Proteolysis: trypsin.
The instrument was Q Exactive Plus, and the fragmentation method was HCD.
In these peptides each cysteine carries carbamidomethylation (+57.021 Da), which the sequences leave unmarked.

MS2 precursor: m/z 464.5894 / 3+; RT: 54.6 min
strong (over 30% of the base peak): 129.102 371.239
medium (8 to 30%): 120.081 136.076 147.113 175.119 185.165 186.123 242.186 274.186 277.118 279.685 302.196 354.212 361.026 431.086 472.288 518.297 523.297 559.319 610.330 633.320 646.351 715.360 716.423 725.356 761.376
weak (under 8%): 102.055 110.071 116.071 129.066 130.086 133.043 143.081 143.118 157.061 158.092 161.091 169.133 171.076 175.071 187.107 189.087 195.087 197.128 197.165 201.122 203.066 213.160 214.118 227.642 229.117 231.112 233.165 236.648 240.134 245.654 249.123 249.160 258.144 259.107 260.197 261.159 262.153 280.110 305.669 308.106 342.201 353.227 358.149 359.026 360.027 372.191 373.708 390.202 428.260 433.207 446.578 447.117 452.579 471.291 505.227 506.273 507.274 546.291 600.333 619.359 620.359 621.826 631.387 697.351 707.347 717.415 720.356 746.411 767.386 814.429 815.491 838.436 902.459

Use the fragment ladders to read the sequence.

With m/z 464.5894 and charge 3+, the precursor has a neutral mass of 1390.746 Da.

y ladder, starting at 19.018 for water plus a proton, read from the C-terminus:
y1 175.119: +156.101 = R
y2 274.186: +99.067 = V
y3 371.239: +97.053 = P
y4 472.288: +101.049 = T
y5 559.319: +87.031 = S
y6 646.351: +87.032 = S
y7 761.376: +115.025 = D
Remainder from the last y ion to MH+: 630.38 = a gap, left open

Take a proton (1.007) as the start and read the b series from the N-terminus:
b2 242.186: +241.179 = a gap, perhaps K + L/I
b4 518.297: +276.111 = a gap, perhaps E + F
b5 631.387: +113.090 = L/I
b6 746.411: +115.024 = D

Result: [241.179][276.111]LDSSTPVR, incomplete where a mass is shown. Leu and Ile weigh the same, so both are written L.

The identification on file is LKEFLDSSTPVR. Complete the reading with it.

LK weighs 241.179, for the gap of 241.179.
EF weighs 276.111, for the gap of 276.111.
Total: 1390.746 Da calculated, 1390.746 Da from the precursor.

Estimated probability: 98%
Fragment matches: {"y1": 175.119, "y2": 274.186, "y3": 371.239, "y3^2+": 186.123, "y4": 472.288, "y4^2+": 236.648, "y5": 559.319, "y6": 646.351, "y7": 761.376, "b2": 242.186, "b4": 518.297, "b5": 631.387, "b6": 746.411, "b6^2+": 373.708, "y1-NH3": 158.092, "y3-H2O": 353.227, "y3-NH3": 354.212, "y4-H2O^2+": 227.642, "y7-H2O^2+": 372.191, "b8-H2O": 902.459, "int. SS-H2O": 157.061, "int. ST-CO": 161.091, "int. PV-CO": 169.133, "int. ST-H2O": 171.076, "int. SS": 175.071, "int. ST": 189.087, "int. PV": 197.128, "int. LD-CO": 201.122, "int. DS": 203.066, "int. LD": 229.117, "int. FL-CO": 233.165, "int. KE-H2O": 240.134, "int. EF-CO": 249.123, "int. KE": 258.144, "int. EF-H2O": 259.107, "int. FL": 261.159, "int. EF": 277.118, "int. EFL": 390.202, "int. EFLD": 505.227, "immonium E": 102.055, "immonium F": 120.081}